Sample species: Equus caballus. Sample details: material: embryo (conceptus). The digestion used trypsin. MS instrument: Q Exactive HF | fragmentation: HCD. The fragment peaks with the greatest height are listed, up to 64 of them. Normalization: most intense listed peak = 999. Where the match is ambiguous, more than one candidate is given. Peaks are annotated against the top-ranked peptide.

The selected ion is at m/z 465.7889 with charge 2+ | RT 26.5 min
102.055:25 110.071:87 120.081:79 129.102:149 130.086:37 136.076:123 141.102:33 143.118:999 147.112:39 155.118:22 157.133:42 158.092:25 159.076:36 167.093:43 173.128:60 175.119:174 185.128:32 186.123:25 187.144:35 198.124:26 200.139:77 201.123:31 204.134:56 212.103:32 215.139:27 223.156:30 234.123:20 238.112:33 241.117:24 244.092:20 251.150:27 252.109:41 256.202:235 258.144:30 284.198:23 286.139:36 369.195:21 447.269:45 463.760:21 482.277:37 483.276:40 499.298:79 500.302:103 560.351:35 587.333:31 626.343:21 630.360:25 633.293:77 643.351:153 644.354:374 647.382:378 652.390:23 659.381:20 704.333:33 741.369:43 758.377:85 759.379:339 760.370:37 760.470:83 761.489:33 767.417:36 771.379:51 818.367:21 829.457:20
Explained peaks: 175.119 -> y1 +R; 447.269 -> y4 +SGK; 560.351 -> y5 +I; 647.382 -> y6 +S; 760.470 -> y7 +L; 284.198 -> b2 +(cam)-LL; 158.092 -> y1-NH3; 630.360 -> y6-NH3; 143.118 -> a1; 256.202 -> a2; 258.144 -> int ISG
Peptide: (cam)-LLSISGKR (probable)
PTMs: carbamidomethylation on the N-terminus; Formula: C40H75N13O12; Calculated mass: 929.5658 Da; Cleavages seen: 5 of 7; Measured neutral mass: 929.563 Da; Residues the ladder does not order: S5-K7